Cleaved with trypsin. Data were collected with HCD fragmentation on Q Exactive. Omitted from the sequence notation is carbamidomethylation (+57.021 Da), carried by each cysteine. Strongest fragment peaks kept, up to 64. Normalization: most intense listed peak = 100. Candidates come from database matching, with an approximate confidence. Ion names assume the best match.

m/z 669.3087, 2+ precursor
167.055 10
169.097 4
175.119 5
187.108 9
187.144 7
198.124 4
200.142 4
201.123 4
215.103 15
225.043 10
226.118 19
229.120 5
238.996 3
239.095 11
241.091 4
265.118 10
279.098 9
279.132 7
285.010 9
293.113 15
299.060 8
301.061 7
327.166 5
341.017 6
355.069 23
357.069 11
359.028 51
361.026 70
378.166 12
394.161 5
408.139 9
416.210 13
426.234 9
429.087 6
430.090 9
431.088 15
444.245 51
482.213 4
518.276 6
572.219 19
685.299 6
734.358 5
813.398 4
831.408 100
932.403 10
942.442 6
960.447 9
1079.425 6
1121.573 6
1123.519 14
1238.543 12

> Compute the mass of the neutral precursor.
The neutral mass is 1336.603 Da, from (m/z − 1.00728) × 2.

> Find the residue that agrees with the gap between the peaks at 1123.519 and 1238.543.
Subtraction gives 115.024, which matches the residue mass of aspartate (D) (115.027).

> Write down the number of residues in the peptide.
A total of 11 residues.

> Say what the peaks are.
518.28 -> y4 | 734.36 -> y6 | 831.41 -> y7 | 416.21 -> y7++ | 960.45 -> y8 | 1123.52 -> y9 | 1238.54 -> y10 | 215.10 -> b2 | 378.17 -> b3 | 813.40 -> y7-H2O | 942.44 -> y8-H2O | 187.11 -> a2 | 408.14 -> DYE internal | 572.22 -> PSEEE internal

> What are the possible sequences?
1. VDYEPSEEEIK, very strong, 99%

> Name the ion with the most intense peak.
m/z 831.408 is labelled y7, which refers to the last 7 residues (PSEEEIK), charge 1+.

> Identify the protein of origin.
PpiC domain-containing protein (aq_592, O66854), residues 194 to 204.